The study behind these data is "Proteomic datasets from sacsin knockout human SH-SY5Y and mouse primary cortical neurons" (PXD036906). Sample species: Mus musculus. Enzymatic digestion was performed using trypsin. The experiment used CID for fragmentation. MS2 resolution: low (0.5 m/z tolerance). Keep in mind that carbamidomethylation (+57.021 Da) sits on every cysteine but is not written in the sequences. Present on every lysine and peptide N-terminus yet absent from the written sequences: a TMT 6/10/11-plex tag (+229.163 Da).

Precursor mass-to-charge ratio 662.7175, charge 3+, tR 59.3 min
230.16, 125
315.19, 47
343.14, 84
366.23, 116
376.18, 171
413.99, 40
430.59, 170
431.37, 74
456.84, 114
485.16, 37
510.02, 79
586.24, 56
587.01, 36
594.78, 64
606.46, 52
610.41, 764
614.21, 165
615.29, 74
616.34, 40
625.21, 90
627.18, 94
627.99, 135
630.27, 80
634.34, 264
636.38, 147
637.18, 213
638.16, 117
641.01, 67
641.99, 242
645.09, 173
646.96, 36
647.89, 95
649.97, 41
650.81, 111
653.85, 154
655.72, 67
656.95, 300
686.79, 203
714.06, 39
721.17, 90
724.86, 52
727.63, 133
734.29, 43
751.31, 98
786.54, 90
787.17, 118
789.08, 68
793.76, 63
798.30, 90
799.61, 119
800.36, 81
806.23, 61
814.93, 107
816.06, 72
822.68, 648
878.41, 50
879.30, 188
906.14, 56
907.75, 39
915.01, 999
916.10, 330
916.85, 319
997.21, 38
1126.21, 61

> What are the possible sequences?
IAAEIAQAEEQARK, probability 0.99

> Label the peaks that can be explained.
376.18: y1, 366.23: y4++, 430.59: y5++, 594.78: y8++, 630.27: y9++, 686.79: y10++, 751.31: y11++, 787.17: y12++, 822.68: y13++, 343.14: b1, 485.16: b3, 614.21: b4, 798.30: b6, 315.19: a1, 727.63: b12++ or b5, 656.95: precursor-H2O+++, 615.29: b4 M+1

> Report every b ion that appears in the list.
b1, b3, b4 and b6.

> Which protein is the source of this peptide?
SWI/SNF-related matrix-associated actin-dependent regulator of chromatin subfamily E member 1 (Smarce1, O54941), residues 285 to 298.